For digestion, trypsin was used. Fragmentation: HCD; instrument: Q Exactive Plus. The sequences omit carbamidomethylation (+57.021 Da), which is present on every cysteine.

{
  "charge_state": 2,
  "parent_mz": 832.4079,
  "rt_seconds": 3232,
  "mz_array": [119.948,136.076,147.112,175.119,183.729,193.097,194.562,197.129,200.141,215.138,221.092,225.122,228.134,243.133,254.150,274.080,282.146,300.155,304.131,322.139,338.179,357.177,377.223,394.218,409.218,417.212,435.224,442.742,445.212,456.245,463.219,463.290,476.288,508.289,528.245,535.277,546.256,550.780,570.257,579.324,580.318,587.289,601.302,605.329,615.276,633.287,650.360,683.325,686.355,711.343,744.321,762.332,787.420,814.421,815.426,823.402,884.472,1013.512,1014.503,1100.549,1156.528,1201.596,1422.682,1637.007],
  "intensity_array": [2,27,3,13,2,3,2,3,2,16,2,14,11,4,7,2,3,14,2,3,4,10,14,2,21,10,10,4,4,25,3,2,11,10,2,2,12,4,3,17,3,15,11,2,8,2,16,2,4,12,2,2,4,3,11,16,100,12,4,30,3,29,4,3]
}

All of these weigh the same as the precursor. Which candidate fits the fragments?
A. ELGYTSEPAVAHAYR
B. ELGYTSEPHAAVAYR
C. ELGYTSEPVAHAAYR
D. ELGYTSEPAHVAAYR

B, namely ELGYTSEPHAAVAYR.

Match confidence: 99%
Assignments:
136.08: immonium Y
175.12: y1
193.10: int. GY-CO
215.14: a2
221.09: int. GY
225.12: b2-H2O
243.13: b2
282.15: b3-H2O
300.16: b3
304.13: int. GYT-H2O
322.14: int. GYT
338.18: y2
394.22: y7++
409.22: y3
435.22: a4
442.74: y8++
445.21: b4-H2O
463.22: b4
508.29: y4
546.26: b5-H2O
550.78: y10++
579.32: y5
601.30: y11++
633.29: b6-H2O
650.36: y6
711.34: y13++
762.33: b7-H2O
787.42: y7
823.40: parent-H2O++
884.47: y8
1013.51: y9
1100.55: y10
1156.53: b11
1201.60: y11